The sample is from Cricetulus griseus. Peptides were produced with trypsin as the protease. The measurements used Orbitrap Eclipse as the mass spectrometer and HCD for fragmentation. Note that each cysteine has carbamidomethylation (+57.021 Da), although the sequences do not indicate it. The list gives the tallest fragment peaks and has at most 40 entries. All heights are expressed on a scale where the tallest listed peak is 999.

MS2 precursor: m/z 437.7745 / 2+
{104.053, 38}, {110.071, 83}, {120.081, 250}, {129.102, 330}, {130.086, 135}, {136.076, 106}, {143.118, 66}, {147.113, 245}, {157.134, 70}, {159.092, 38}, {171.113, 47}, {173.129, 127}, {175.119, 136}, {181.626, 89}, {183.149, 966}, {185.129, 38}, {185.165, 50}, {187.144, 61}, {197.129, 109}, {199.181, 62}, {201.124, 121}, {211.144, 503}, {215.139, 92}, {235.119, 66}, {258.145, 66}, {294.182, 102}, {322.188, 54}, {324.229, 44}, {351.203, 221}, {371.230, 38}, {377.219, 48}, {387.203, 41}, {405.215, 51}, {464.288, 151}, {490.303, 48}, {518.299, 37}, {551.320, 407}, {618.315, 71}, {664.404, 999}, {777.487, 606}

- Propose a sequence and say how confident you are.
  PLISLGFK
Assignment confidence: almost certain

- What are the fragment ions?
  120.081 [imm. F], 129.102 [y1-H2O], 130.086 [y1-NH3], 143.118 [LG-CO internal], 147.113 [y1], 171.113 [LG internal], 173.129 [IS-CO internal], 183.149 [a2], 201.124 [IS internal], 211.144 [b2], 258.145 [SLG internal], 294.182 [y2], 324.229 [b3], 351.203 [y3], 371.230 [ISLG internal], 405.215 [SLGF internal], 464.288 [y4], 551.320 [y5], 664.404 [y6], 777.487 [y7]

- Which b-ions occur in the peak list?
  b2 and b3.

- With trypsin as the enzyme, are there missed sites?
  Missed sites: 0.

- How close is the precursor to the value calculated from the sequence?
  The mass error is +2.4 ppm, as the calculated m/z is 437.7735.